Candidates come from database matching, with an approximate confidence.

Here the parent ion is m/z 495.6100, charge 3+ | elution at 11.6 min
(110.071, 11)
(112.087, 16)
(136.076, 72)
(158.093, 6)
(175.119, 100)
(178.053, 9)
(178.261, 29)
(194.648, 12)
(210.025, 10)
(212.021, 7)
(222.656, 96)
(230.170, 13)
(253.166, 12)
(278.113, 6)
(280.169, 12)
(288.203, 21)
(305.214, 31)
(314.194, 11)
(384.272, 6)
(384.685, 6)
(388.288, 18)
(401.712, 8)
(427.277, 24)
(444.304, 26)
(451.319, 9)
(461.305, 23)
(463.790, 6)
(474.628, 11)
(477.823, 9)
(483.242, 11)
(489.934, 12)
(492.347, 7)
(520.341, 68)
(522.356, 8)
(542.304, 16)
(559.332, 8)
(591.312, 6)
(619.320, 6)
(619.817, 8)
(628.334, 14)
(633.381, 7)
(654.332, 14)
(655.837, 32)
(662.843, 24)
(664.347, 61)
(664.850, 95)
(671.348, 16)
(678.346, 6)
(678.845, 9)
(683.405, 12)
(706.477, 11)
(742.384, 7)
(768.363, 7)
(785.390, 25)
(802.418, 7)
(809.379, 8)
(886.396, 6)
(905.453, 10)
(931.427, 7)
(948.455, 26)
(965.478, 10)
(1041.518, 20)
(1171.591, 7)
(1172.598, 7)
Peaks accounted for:
| m/z | ion |
|---|---|
| 175.119 | y1 +R |
| 444.304 | y3 +IR |
| 222.656 | y3^2+ |
| 559.332 | y4 +D |
| 280.169 | y4^2+ |
| 802.418 | y6 +NE |
| 401.712 | y6^2+ |
| 965.478 | y7 +Y |
| 483.242 | y7^2+ |
| 520.341 | b2 +SK[TMTpro] |
| 683.405 | b3 +Y |
| 1041.518 | b6 +NED |
| 158.093 | y1-NH3 |
| 314.194 | y2-NH3 |
| 427.277 | y3-NH3 |
| 542.304 | y4-NH3 |
| 671.348 | y5-NH3 |
| 785.390 | y6-NH3 |
| 948.455 | y7-NH3 |
| 492.347 | a2 |
| 489.934 | precursor-NH3^3+ |
| 278.113 | int. YN |
| 112.087 | imm R-NH3 |
| 136.076 | imm Y |
| 305.214 | whole tag |
Top hit: SK[TMTpro]YNEDIRR, 0.98
Mods: a TMTpro tag on K2 | Calculated mass: 1483.8068 Da | Precursor error: +0.9 ppm | Backbone bonds with an ion: 5 of 8 | Protein match: Mitochondrial fission 1 protein (Fis1, Q9CQ92) | Observed mass: 1483.808 Da | Order not shown by the fragments: S1-K2, N4-E5, I7-R8

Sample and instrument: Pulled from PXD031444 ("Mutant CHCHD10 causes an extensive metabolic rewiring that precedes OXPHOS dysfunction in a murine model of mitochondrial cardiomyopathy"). Biological source: Mus musculus. Experimental condition: material: heart. The digestion used trypsin. The fragmentation method was HCD, and the measurements were made on Orbitrap Fusion Lumos.